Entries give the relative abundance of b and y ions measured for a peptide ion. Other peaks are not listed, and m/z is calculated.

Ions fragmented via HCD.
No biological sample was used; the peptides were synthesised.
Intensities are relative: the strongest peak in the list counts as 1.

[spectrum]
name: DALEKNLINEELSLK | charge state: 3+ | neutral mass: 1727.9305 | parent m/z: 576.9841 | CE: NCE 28
│ mz │ Int. │ label │
│ 147.113 │ 0.06 │ y1 │
│ 187.071 │ 0.21 │ b2 │
│ 260.197 │ 0.05 │ y2 │
│ 300.155 │ 0.09 │ b3 │
│ 336.172 │ 0.02 │ b6++ │
│ 347.229 │ 0.10 │ y3 │
│ 359.703 │ 0.01 │ y6++ │
│ 392.714 │ 0.07 │ b7++ │
│ 416.724 │ 0.08 │ y7++ │
│ 429.198 │ 0.05 │ b4 │
│ 449.256 │ 0.01 │ b8++ │
│ 460.313 │ 0.11 │ y4 │
│ 473.266 │ 0.03 │ y8++ │
│ 506.277 │ 0.01 │ b9++ │
│ 557.293 │ 0.06 │ b5 │
│ 570.798 │ 0.02 │ b10++ │
│ 589.356 │ 0.14 │ y5 │
│ 635.320 │ 0.01 │ b11++ │
│ 650.877 │ 0.13 │ y11++ │
│ 671.336 │ 0.24 │ b6 │
│ 715.398 │ 0.26 │ y12++ │
│ 718.398 │ 0.20 │ y6 │
│ 771.940 │ 0.38 │ y13++ │
│ 784.420 │ 0.71 │ b7 │
│ 807.459 │ 0.01 │ y14++ │
│ 832.441 │ 1.00 │ y7 │
│ 897.504 │ 0.06 │ b8 │
│ 945.525 │ 0.06 │ y8 │
│ 1011.547 │ 0.01 │ b9 │
│ 1058.609 │ 0.02 │ y9 │
│ 1172.652 │ 0.03 │ y10 │

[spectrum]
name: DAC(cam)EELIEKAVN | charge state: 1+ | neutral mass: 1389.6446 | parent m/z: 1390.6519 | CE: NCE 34
│ mz │ Int. │ label │
│ 133.061 │ 0.04 │ y1 │
│ 187.071 │ 0.03 │ b2 │
│ 232.129 │ 0.04 │ y2 │
│ 347.102 │ 0.35 │ b3 │
│ 431.261 │ 0.40 │ y4 │
│ 476.145 │ 0.37 │ b4 │
│ 560.304 │ 0.25 │ y5 │
│ 605.187 │ 1.00 │ b5 │
│ 673.388 │ 0.07 │ y6 │
│ 718.271 │ 0.85 │ b6 │
│ 786.472 │ 0.02 │ y7 │
│ 831.355 │ 0.21 │ b7 │
│ 960.398 │ 0.06 │ b8 │
│ 1159.530 │ 0.13 │ b10 │
│ 1258.598 │ 0.02 │ b11 │

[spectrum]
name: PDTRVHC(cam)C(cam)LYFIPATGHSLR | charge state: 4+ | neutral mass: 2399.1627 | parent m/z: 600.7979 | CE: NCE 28
│ mz │ Int. │ label │
│ 175.119 │ 0.04 │ y1 │
│ 213.087 │ 0.05 │ b2 │
│ 256.651 │ 0.09 │ y4++ │
│ 285.161 │ 0.07 │ y5++ │
│ 288.203 │ 0.02 │ y2 │
│ 335.685 │ 0.13 │ y6++ │
│ 353.685 │ 0.05 │ b6++ │
│ 371.204 │ 0.02 │ y7++ │
│ 375.235 │ 0.10 │ y3 │
│ 419.730 │ 0.92 │ y8++ │
│ 433.701 │ 0.06 │ b7++ │
│ 434.862 │ 0.02 │ b10+++ │
│ 476.272 │ 0.07 │ y9++ │
│ 483.885 │ 0.01 │ b11+++ │
│ 512.294 │ 0.10 │ y4 │
│ 513.716 │ 0.15 │ b8++ │
│ 549.806 │ 0.04 │ y10++ │
│ 565.610 │ 0.04 │ y14+++ │
│ 569.315 │ 0.22 │ y5 │
│ 570.258 │ 0.36 │ b9++ │
│ 631.338 │ 0.07 │ y11++ │
│ 651.790 │ 0.79 │ b10++ │
│ 670.363 │ 0.26 │ y6 │
│ 706.363 │ 0.12 │ b6 │
│ 725.324 │ 1.00 │ b11++ │
│ 741.400 │ 0.15 │ y7 │
│ 768.377 │ 0.09 │ y19+++ │
│ 781.866 │ 0.34 │ b12++ │
│ 838.453 │ 0.69 │ y8 │
│ 865.911 │ 0.03 │ b14++ │
│ 866.394 │ 0.06 │ b7 │
│ 951.537 │ 0.03 │ y9 │